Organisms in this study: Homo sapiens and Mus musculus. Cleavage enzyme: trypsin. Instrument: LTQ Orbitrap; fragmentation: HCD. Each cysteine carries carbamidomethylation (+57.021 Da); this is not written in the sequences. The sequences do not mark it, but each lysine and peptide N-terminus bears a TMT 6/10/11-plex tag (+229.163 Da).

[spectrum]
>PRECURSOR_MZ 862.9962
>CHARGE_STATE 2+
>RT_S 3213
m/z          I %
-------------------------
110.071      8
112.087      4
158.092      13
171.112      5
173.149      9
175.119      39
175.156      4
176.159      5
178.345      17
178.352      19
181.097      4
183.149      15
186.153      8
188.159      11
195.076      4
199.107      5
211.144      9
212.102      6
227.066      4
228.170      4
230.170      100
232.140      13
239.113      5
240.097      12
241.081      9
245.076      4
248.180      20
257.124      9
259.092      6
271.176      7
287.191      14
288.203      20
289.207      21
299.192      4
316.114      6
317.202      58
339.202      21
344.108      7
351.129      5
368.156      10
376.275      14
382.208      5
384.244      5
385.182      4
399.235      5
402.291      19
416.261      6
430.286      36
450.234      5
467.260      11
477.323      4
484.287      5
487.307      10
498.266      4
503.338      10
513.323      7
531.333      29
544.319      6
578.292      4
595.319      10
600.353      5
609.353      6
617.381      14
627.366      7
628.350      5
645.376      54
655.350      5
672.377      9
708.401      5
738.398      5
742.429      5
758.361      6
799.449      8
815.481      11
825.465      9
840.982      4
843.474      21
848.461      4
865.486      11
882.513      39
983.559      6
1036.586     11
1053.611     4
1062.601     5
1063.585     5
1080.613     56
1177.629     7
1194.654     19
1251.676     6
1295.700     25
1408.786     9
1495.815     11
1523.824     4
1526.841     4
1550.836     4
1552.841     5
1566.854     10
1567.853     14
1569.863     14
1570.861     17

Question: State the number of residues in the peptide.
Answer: 13 residues long.

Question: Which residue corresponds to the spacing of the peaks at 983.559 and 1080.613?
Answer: The observed gap, 97.054, agrees with the residue mass of proline (P), 97.053.

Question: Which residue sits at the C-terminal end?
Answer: It is arginine (R).

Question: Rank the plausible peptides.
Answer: SLTNPTPIQQQLR
Conf.: 99%
Other contenders: nothing close

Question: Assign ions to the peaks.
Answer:
175.119: y1
288.203: y2
416.261: y3
544.319: y4
672.377: y5
882.513: y7
983.559: y8
1080.613: y9
1194.654: y10
1295.700: y11
1408.786: y12
317.202: b1
430.286: b2
531.333: b3
645.376: b4
742.429: b5
843.474: b6
1053.611: b8
158.092: y1-NH3
271.176: y2-NH3
399.235: y3-NH3
655.350: y5-NH3
865.486: y7-NH3
1062.601: y9-H2O
1063.585: y9-NH3
1177.629: y10-NH3
513.323: b3-H2O
627.366: b4-H2O
628.350: b4-NH3
825.465: b6-H2O
1036.586: b8-NH3
289.207: a1
402.291: a2
503.338: a3
617.381: a4
815.481: a6
171.112: int(PT-CO)
181.097: int(PT-H2O)
183.149: int(PI-CO)
199.107: int(PT)
211.144: int(PI)
212.102: int(NP)
257.124: int(QQ)
339.202: int(PIQ)
385.182: int(QQQ)
467.260: int(PIQQ)
498.266: int(IQQQ)
595.319: int(PIQQQ)
708.401: int(PIQQQL)
112.087: Imm-R-NH3
230.170: whole tag